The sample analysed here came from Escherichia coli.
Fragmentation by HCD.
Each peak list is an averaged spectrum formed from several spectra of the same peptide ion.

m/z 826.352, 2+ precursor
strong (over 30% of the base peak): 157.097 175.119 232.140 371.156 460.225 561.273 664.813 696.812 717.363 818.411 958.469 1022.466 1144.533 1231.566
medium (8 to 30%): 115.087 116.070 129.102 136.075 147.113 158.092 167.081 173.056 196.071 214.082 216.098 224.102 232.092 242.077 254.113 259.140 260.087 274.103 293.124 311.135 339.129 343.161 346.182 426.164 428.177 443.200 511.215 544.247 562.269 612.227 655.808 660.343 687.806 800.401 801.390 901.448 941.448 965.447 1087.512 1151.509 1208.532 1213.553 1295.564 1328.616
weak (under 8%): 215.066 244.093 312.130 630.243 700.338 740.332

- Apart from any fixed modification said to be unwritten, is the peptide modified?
  Yes, the peptide carries deamidation on N1 and oxidation on M9.

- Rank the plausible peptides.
  N(+0.98)GSPSGEGM(+15.99)TGVTNNGR 0.99

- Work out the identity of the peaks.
  internal GV-CO 129.102; internal GV 157.097; y1-NH3 158.092; b2 173.056; y1 175.119; internal TN 216.098; a3 232.092; y2 232.140; b3-H2O 242.077; internal GEG 244.093; b3 260.087; internal SGE 274.103; b4-H2O 339.129; y3 346.182; internal PSGE 371.156; b5-H2O 426.164; internal PSGEG 428.177; y4-NH3 443.200; y4 460.225; y5-NH3 544.247; y5 561.273; y5 iso1 562.269; b7-H2O 612.227; y6 660.343; y14-CH4SO(2+) 664.813; y14-H2O(2+) 687.806; y14(2+) 696.812; y7-NH3 700.338; y7 717.363; y15(2+) 740.332; y8-H2O 800.401; y8-NH3 801.390; y8 818.411; y9-CH4SO 901.448; y10-CH4SO 958.469; y9 965.447; y10 1022.466; y11-CH4SO 1087.512; y12-CH4SO 1144.533; y11 1151.509; y12 1208.532; y13-CH4SO 1231.566; y13 1295.564; y14-CH4SO 1328.616

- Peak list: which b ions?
  b2 and b3.

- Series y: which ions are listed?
  y1, y2, y3, y4, y5, y6, y7, y8, y9, y10, y11, y12, y13, y14 and y15.

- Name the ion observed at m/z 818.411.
  The ion y8 gives the peak at m/z 818.411; it corresponds to the last 8 residues (TGVTNNGR), charge 1+.